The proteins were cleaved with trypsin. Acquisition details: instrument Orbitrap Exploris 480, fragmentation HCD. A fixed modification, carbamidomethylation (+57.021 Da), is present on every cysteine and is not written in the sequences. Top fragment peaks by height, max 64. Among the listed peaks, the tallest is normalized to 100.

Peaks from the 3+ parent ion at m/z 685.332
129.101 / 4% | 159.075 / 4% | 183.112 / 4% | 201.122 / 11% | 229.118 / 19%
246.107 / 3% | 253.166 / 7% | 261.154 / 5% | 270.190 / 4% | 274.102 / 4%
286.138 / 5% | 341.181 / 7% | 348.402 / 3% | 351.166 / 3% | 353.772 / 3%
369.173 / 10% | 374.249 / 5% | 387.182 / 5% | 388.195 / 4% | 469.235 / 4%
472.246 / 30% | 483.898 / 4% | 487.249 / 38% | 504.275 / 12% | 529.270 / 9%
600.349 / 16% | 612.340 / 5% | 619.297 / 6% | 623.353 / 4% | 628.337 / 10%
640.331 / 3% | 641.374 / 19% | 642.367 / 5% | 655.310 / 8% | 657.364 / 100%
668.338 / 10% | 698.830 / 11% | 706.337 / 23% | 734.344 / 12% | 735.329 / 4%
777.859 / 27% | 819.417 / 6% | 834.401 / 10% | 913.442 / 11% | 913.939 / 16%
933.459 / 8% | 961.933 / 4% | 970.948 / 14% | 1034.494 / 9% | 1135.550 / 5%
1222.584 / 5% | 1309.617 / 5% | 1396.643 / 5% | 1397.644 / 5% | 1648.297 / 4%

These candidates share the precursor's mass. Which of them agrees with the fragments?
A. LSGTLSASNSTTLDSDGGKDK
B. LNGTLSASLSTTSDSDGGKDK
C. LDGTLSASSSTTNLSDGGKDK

Answer: C
Count the b and y ions that match: 5 for A, 7 for B and 20 for C.

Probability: 99%
Fragment matches:
129.101	y1-H2O
159.075	internal GT
201.122	a2
229.118	b2
246.107	internal SAS
274.102	internal DGT
286.138	b3
369.173	b4-H2O
387.182	b4
487.249	y5-NH3
504.275	y5
619.297	y6
640.331	b7-H2O
655.310	y13^2
698.830	y14^2
706.337	y7
734.344	y15^2
777.859	y16^2
819.417	y8
834.401	y17^2
913.442	y19^2
913.939	y19^2+i
933.459	y9
961.933	y20-H2O^2
970.948	y20^2
1034.494	y10
1135.550	y11
1222.584	y12
1309.617	y13
1396.643	y14
1397.644	y14+i